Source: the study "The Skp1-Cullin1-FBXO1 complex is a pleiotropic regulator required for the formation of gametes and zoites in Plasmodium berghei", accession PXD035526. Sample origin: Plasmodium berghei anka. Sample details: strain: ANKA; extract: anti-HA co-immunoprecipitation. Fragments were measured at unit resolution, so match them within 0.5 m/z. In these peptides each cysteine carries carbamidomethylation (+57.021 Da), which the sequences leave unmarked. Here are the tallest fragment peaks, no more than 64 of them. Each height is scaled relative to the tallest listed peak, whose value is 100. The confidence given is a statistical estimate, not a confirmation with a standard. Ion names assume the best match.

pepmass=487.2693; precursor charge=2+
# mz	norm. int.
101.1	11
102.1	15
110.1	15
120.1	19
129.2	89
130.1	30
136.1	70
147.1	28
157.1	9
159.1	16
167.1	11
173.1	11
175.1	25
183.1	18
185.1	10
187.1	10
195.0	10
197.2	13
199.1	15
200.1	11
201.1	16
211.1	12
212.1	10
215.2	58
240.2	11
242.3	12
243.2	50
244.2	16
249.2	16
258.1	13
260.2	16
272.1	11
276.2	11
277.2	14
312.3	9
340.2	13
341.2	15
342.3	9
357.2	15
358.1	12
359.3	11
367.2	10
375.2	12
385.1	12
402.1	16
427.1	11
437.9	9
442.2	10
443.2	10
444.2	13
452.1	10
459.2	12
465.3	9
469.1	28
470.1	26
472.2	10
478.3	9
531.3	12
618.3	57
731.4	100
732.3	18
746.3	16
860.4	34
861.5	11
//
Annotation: 147.1 [y1+ +K], 260.2 [y2+ +L], 731.4 [y6+], 860.4 [y7+ +E], 243.2 [b2+ +IE], 358.1 [b3+ +N(+0.98)], 472.2 [b4+ +N], 129.2 [y1-H2O+], 357.2 [y3-NH3+], 340.2 [b3-H2O+], 341.2 [b3-NH3+], 215.2 [a2+], 478.3 [p-H2O++], 732.3 [y6+ iso1], 861.5 [y7+ iso1]
Call: IEN(+0.98)NKNLK (low) / IENNKN(+0.98)LK (very low) / IENN(+0.98)KNLK (very low)
The site of the modification is ambiguous.
Observed mass: 972.524 Da